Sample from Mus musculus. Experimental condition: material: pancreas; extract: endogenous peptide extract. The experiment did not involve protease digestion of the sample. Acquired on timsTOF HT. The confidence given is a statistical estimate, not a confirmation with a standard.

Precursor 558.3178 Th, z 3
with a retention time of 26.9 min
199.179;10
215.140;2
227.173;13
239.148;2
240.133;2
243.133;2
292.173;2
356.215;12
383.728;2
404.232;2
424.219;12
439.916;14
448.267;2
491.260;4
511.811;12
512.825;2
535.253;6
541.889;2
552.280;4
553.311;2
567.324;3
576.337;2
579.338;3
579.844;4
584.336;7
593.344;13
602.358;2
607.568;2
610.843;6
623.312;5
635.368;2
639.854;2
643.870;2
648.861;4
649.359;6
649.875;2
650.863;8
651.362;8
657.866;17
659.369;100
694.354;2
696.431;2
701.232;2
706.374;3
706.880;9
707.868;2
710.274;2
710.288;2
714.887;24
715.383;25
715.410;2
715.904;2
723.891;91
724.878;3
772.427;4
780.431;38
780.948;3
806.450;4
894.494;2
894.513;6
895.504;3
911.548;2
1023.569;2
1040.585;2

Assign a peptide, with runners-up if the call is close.
IIEPSLRQLAQKYN
Probability correct: 0.99

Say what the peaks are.
a2 = 199.18; int(IE-CO) = 215.14; b2 = 227.17; int(IE) = 243.13; b3 = 356.22; y3 = 424.22; y11³⁺ = 439.92; int(AQKY) = 491.26; y4-NH3 = 535.25; y4 = 552.28; y9²⁺ = 567.32; y10²⁺ = 610.84; y5 = 623.31; b6-H2O = 635.37; y11-NH3²⁺ = 650.86; y11-NH3²⁺ isotope = 651.36; y11²⁺ = 659.37; y12-H2O²⁺ = 714.89; y12-NH3²⁺ = 715.38; y12²⁺ = 723.89; y13²⁺ = 780.43